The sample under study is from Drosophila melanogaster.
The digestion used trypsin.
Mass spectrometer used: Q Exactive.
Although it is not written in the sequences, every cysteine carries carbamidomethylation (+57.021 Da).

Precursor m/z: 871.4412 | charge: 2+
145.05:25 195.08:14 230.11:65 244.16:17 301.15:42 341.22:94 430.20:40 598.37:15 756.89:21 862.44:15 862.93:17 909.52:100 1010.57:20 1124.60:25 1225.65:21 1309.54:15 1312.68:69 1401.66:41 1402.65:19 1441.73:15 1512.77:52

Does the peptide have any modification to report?
No, none.

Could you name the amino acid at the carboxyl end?
Lysine (K).

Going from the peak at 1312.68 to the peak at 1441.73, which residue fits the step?
Observed difference: 129.05. Matching residue: glutamate (E). Residue mass: 129.04.

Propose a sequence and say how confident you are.
TQAESTNTPVDRTPPK (99%)

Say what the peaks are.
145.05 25 none
195.08 14 none
230.11 65 b2
244.16 17 y2
301.15 42 b3
341.22 94 y3
430.20 40 b4
598.37 15 y5
756.89 21 y14²⁺
862.44 15 parent-H2O²⁺
862.93 17 parent-NH3²⁺
909.52 100 y8
1010.57 20 y9
1124.60 25 y10
1225.65 21 y11
1309.54 15 none
1312.68 69 y12
1401.66 41 b13
1402.65 19 none
1441.73 15 y13
1512.77 52 y14

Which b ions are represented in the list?
b2, b3, b4 and b13.

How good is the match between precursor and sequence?
A theoretical m/z of 871.4394 puts the error at +2.1 ppm.